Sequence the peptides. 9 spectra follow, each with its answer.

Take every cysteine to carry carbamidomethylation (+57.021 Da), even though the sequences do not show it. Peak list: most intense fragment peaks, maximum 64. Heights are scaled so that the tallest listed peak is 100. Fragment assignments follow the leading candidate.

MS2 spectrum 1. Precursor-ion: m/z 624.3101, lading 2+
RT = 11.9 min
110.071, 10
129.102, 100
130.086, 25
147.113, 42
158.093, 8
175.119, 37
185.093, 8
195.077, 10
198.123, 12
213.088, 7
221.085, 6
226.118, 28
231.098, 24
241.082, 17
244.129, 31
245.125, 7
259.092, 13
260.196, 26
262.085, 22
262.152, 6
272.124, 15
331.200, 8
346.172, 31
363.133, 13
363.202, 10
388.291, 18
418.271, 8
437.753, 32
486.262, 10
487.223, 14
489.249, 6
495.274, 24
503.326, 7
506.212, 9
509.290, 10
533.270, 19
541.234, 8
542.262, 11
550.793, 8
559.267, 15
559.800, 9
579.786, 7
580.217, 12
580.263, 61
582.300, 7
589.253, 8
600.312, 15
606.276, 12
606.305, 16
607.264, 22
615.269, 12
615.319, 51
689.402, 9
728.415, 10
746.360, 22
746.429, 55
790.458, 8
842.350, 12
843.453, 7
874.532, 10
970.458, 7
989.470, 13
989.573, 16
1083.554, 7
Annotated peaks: y1 +K = 147.113 | y2 +L = 260.196 | y3 +K = 388.291 | y8++ = 437.753 | b2 +EE = 259.092 | y1-H2O = 129.102 | y1-NH3 = 130.086 | y9-H2O++ = 486.262 | b2-H2O = 241.082 | a2 = 231.098
Suggested sequence: EEN(deam)KGGEDKLK
Estimated confidence: confident
Next best: nothing close
Precursor error: +1.2 ppm; Intensity explained: 27%; Bonds covered: 5 of 10; From protein: 14-3-3 protein epsilon (YWHAE, P62258); Location: 70-80; Measured neutral mass: 1246.606 Da

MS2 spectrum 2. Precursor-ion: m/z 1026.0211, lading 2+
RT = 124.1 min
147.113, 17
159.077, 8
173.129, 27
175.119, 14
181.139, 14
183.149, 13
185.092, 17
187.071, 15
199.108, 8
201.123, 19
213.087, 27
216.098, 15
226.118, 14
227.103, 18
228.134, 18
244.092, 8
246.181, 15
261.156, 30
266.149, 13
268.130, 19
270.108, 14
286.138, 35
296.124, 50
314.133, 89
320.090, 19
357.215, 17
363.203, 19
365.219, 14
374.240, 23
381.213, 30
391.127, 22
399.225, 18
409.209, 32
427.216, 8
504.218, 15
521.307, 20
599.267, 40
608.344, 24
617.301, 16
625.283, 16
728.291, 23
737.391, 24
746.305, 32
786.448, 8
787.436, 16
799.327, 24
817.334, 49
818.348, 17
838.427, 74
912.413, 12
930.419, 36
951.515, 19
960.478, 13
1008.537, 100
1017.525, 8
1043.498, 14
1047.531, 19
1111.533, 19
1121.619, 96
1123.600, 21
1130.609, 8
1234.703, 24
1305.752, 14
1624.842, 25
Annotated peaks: y1 +K = 147.113 | y2 +V = 246.181 | y3 +Q = 374.240 | y4 +F = 521.307 | y5 +S = 608.344 | y6 +E = 737.391 | y7 +T = 838.427 | y8 +I = 951.515 | y9 +G = 1008.537 | y10 +L = 1121.619 | y11 +I = 1234.703 | y12 +A = 1305.752 | b7 = 746.305 | b8 +A = 817.334 | b9 +I = 930.419 | b10 +L = 1043.498 | y3-NH3 = 357.215 | b7-H2O = 728.291 | b8-H2O = 799.327 | b9-H2O = 912.413 | precursor-NH3++ = 1017.525 | GT internal = 159.077 | QV internal = 228.134 | IGD internal = 286.138
Suggested sequence: (ac)-EGTIGDMAILGITESFQVK
Estimated confidence: confident
Next best: nothing close
Precursor error: -0.8 ppm; Intensity explained: 47%; Bonds covered: 12 of 18; From protein: T-complex protein 1 subunit beta (CCT2, P78371); Location: 482-500; Measured neutral mass: 2050.028 Da

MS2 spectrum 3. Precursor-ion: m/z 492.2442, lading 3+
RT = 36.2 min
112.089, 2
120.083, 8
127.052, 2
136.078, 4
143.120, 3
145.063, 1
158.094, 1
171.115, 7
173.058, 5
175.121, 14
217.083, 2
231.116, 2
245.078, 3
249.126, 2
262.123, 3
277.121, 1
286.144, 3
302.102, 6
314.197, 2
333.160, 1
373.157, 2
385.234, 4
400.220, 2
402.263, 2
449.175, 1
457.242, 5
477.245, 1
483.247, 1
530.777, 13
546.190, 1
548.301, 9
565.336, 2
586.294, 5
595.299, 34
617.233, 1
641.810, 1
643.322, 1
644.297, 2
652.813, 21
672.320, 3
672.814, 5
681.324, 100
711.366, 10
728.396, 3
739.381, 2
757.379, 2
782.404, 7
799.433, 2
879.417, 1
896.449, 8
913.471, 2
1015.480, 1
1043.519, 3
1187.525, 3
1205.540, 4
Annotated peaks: y1 +R = 175.121 | y3 +AR = 402.263 | y5 +YY = 728.396 | y6 +A = 799.433 | y6++ = 400.220 | y7 +N = 913.471 | y7++ = 457.242 | y8++ +F = 530.777 | y9++ +E = 595.299 | y10++ +D = 652.813 | y11++ +G = 681.324 | b2 +IG = 171.115 | b3 +D = 286.144 | y1-NH3 = 158.094 | y2-NH3 = 314.197 | y3-NH3 = 385.234 | y4-NH3 = 548.301 | y5-NH3 = 711.366 | y6-NH3 = 782.404 | y7-NH3 = 896.449 | y8-NH3 = 1043.519 | y9-H2O++ = 586.294 | y10-NH3++ = 644.297 | y11-H2O++ = 672.320 | y11-NH3++ = 672.814 | b11-H2O++ = 641.810 | a2 = 143.120 | GD-CO internal = 145.063 | GD internal = 173.058 | DE-CO internal = 217.083 | DE internal = 245.078 | EF-CO internal = 249.126 | FN internal = 262.123 | EF internal = 277.121 | GDE internal = 302.102 | FNA internal = 333.160 | GDEF internal = 449.175 | imm R-NH3 = 112.089 | imm F = 120.083 | imm Y = 136.078
Suggested sequence: IGDEFNAYYARR
Estimated confidence: confident
Next best: nothing close
Precursor error: +7.2 ppm; Intensity explained: 92%; Bonds covered: 9 of 11; From protein: Bcl-2-like protein 11 (BCL2L11, O43521); Location: 155-166; Measured neutral mass: 1473.711 Da

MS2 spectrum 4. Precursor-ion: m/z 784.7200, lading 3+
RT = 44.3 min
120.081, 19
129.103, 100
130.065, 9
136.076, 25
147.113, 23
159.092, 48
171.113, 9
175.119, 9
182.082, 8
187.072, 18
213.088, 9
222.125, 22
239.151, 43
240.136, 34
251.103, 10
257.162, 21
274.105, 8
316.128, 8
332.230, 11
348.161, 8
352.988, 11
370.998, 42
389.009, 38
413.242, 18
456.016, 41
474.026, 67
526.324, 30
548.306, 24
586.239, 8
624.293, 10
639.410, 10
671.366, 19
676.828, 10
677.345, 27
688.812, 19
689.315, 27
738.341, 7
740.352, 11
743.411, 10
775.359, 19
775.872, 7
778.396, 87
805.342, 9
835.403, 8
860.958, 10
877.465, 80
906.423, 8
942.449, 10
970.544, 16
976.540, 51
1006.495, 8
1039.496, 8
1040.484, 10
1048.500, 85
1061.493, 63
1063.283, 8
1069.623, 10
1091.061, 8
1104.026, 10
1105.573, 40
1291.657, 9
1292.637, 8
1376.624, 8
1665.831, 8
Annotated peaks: y1 +K = 147.113 | y3 +GK = 332.230 | y5 +SE = 548.306 | y6 +E = 677.345 | y7 +T = 778.396 | y8 +V = 877.465 | y9 +V = 976.540 | y10 +E = 1105.573 | y11 +W = 1291.657 | y17++ = 942.449 | y19++ +PD = 1048.500 | b2 +KQ = 257.162 | b10 = 1061.493 | b11++ +W = 624.293 | b12 +E = 1376.624 | b12++ = 688.812 | b13++ +V = 738.341 | y1-H2O = 129.103 | y19-H2O++ = 1039.496 | y20-NH3++ = 1104.026 | b2-H2O = 239.151 | b2-NH3 = 240.136 | b2-H2O++ = 120.081 | GQ(deam) internal = 187.072 | PD internal = 213.088 | SGQ(deam) internal = 274.105 | Q(deam)W internal = 316.128 | imm W = 159.092 | b12++ 13C = 689.315
Suggested sequence: KQPDFATSGQ(deam)WEVVTESEGKK
Estimated confidence: confident
Next best: nothing close
Precursor error: +4.3 ppm; Intensity explained: 62%; Bonds covered: 11 of 20; From protein: Flavin-containing monooxygenase 5 (FMO5, P49326); Location: 116-136; Measured neutral mass: 2351.138 Da

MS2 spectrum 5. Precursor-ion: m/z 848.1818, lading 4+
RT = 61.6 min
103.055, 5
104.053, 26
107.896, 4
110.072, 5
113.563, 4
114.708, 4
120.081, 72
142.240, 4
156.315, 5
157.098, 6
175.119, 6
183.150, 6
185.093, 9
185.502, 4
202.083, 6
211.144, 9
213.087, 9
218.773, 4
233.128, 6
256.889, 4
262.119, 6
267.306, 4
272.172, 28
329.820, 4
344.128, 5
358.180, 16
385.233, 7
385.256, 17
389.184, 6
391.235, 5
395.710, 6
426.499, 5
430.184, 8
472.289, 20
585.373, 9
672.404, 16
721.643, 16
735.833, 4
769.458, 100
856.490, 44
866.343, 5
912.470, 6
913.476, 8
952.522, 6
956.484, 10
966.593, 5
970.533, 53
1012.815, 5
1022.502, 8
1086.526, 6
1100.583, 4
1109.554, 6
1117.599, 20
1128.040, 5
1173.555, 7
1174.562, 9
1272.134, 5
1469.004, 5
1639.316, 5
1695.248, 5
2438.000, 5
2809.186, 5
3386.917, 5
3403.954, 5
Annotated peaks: y1 +R = 175.119 | y2 +P = 272.172 | y3 +L = 385.256 | y4 +S = 472.289 | y5 +L = 585.373 | y6 +S = 672.404 | y7 +P = 769.458 | y7++ = 385.233 | y8 +S = 856.490 | y9 +N = 970.533 | y10 +F = 1117.599 | b2 +IP = 211.144 | b17++ = 956.484 | b19++ +ME = 1086.526 | y9-H2O = 952.522 | y10-NH3 = 1100.583 | y19-H2O++ = 1022.502 | b20-H2O++ = 1128.040 | a2 = 183.150 | SP-CO internal = 157.098 | SP internal = 185.093 | NS internal = 202.083 | FN internal = 262.119 | imm M = 104.053 | imm H = 110.072 | imm F = 120.081
Suggested sequence: IPLPPHLCRPM(ox)PAQDTAMETFNSPSLSLPR
Estimated confidence: fairly confident
Next best: nothing close
Precursor error: +7.4 ppm; Intensity explained: 69%; Bonds covered: 13 of 29; From protein: Prickle planar cell polarity protein 3 (PRICKLE3, O43900); Location: 568-597; Measured neutral mass: 3388.698 Da

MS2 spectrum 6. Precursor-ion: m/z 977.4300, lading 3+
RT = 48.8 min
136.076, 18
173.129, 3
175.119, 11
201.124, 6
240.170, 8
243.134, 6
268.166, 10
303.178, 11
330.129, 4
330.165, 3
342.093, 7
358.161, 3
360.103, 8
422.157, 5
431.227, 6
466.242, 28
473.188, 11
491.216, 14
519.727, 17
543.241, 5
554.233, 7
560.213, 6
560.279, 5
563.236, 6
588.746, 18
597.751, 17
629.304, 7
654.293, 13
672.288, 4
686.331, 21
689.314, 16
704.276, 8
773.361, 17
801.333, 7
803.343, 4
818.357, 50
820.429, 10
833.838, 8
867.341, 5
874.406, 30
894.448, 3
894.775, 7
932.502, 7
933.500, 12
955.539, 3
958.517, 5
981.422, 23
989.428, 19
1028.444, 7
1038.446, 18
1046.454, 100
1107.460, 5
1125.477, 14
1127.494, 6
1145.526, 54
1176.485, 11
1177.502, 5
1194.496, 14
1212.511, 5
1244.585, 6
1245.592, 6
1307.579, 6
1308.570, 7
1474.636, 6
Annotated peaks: y1 +R = 175.119 | y2 +Q = 303.178 | y3 +Y = 466.242 | y4 +Y = 629.304 | y5 +G = 686.331 | y6 +S = 773.361 | y7 +T = 874.406 | y8 +D = 989.428 | y9 +G = 1046.454 | y10 +V = 1145.526 | y11 +V = 1244.585 | y13 +DD = 1474.636 | y9-H2O = 1028.444 | y21-NH3++ = 1176.485 | SL-CO internal = 173.129 | SL internal = 201.124 | LE internal = 243.134 | DDV internal = 330.129 | SLE internal = 330.165 | EDD-H2O internal = 342.093 | LED internal = 358.161 | EDD internal = 360.103 | YEE internal = 422.157 | LEDD internal = 473.188 | imm Y = 136.076 | y11 13C = 1245.592
Suggested sequence: (ac)-QVYEEEYGSSLEDDVVGDTSGYYQR
Estimated confidence: fairly confident
Next best: nothing close
Precursor error: +9.1 ppm; Intensity explained: 52%; Bonds covered: 12 of 24; From protein: Annexin A5 (ANXA5, P08758); Location: 127-151; Measured neutral mass: 2929.268 Da

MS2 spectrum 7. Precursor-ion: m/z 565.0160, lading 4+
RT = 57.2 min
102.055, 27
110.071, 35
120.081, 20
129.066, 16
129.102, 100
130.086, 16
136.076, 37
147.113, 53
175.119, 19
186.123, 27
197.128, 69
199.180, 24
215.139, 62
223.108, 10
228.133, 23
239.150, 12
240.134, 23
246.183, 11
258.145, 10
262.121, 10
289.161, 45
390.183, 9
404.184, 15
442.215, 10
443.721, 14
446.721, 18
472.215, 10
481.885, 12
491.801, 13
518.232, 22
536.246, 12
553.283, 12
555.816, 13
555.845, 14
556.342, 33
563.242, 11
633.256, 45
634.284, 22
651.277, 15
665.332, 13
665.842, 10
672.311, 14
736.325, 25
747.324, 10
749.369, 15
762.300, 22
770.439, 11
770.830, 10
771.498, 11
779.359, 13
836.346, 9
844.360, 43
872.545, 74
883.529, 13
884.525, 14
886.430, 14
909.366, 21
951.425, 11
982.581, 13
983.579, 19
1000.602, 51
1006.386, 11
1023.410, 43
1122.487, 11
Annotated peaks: y1 +R = 175.119 | y2 +N = 289.161 | y3 +D = 404.184 | y4 +N = 518.232 | y5 +D = 633.256 | y6 +E = 762.300 | y7 +F = 909.366 | y8 +N = 1023.410 | y9 +V = 1122.487 | y12++ +SFH = 747.324 | y14++ +GH = 844.360 | y14+++ = 563.242 | y16+++ +NV = 634.284 | y8-NH3 = 1006.386 | b12-H2O++ = 665.332 | a1 = 102.055 | a2 = 215.139 | imm H = 110.071 | imm F = 120.081
Suggested sequence: EIINVGHSFHVNFEDNDNR picked at isotope +1
Estimated confidence: fairly confident
Next best: nothing close
Intensity explained: 34%; Bonds covered: 12 of 18; From protein: Carbonic anhydrase 1 (CA1, P00915); Location: 59-77; Measured neutral mass: 2256.035 Da (M+1 peak)

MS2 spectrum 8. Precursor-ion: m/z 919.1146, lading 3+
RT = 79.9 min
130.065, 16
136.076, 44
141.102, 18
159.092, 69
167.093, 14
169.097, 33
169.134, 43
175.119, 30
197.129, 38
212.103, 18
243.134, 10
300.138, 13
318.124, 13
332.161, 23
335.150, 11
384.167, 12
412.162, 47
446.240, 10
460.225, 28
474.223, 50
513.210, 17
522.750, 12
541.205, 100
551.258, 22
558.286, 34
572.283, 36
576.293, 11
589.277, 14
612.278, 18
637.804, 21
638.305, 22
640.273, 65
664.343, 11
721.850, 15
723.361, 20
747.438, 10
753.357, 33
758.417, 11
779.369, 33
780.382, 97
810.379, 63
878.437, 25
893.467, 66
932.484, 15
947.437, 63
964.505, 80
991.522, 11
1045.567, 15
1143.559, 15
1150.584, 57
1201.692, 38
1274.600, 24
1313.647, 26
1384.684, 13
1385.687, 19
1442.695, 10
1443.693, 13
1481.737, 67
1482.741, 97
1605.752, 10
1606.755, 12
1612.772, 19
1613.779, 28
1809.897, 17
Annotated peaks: y1 +R = 175.119 | y2 +C = 335.150 | y4 +QL = 576.293 | y5 +F = 723.361 | y6 +G = 780.382 | y7 +L = 893.467 | y8 +A = 964.505 | y9 +W = 1150.584 | y10 +Y = 1313.647 | y11 +A = 1384.684 | y12 +P = 1481.737 | y13 +M = 1612.772 | b3 +(pyro)-QYH = 412.162 | b4 +E = 541.205 | b5 +V = 640.273 | b6 +I = 753.357 | b7 +G = 810.379 | b8 +H = 947.437 | b8++ = 474.223 | b9++ +P = 522.750 | b10 +V = 1143.559 | b10++ = 572.283 | b11 +M = 1274.600 | b11++ = 637.804 | b13 +PA = 1442.695 | b13++ = 721.850 | b14 +Y = 1605.752 | y2-NH3 = 318.124 | y4-H2O = 558.286 | a3 = 384.167 | a4 = 513.210 | a5 = 612.278 | PA-CO internal = 141.102 | PA internal = 169.097 | PV-CO internal = 169.134 | PV internal = 197.129 | MPA internal = 300.138 | PAY internal = 332.161 | LGFQ internal = 446.240 | PAYWA internal = 589.277 | imm Y = 136.076 | imm W = 159.092 | b11++ 13C = 638.305 | y11 13C = 1385.687 | b13 13C = 1443.693 | y12 13C = 1482.741 | b14 13C = 1606.755 | y13 13C = 1613.779
Suggested sequence: (pyro)-QYHEVIGHPVMPAYWALGFQLCR
Estimated confidence: confident
Next best: nothing close
Precursor error: +0.7 ppm; Intensity explained: 85%; Bonds covered: 19 of 22; From protein: Sucrase-isomaltase, intestinal (SI, P14410); Location: 1208-1230; Measured neutral mass: 2754.322 Da

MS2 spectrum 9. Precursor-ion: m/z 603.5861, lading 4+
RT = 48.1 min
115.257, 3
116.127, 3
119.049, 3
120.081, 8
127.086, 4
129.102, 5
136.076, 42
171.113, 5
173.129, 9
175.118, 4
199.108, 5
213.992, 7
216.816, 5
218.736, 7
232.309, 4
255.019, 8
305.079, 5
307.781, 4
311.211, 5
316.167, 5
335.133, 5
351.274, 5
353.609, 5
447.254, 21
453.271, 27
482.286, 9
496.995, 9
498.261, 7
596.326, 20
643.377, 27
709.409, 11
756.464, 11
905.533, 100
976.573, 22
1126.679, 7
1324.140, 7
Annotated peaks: y1 +R = 175.118 | y4 +HVA = 482.286 | y5 +N = 596.326 | y6 +I = 709.409 | y8 +PV = 905.533 | y8++ = 453.271 | y9 +A = 976.573 | b6 = 643.377 | b7 +L = 756.464 | b3-H2O = 311.211 | a2 = 173.129 | VA internal = 171.113 | PT internal = 199.108 | FAP internal = 316.167 | imm F = 120.081 | imm Y = 136.076
Suggested sequence: SLKSVQLYGPTNFAPVINHVAR
Estimated confidence: fairly confident
Next best: nothing close
Precursor error: +1.3 ppm; Intensity explained: 72%; Bonds covered: 8 of 21; From protein: Copine-8 (CPNE8, Q86YQ8); Location: 403-424; Measured neutral mass: 2410.315 Da

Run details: The sample was prepared from Homo sapiens. Cleaved with trypsin. Peptides were fragmented with HCD.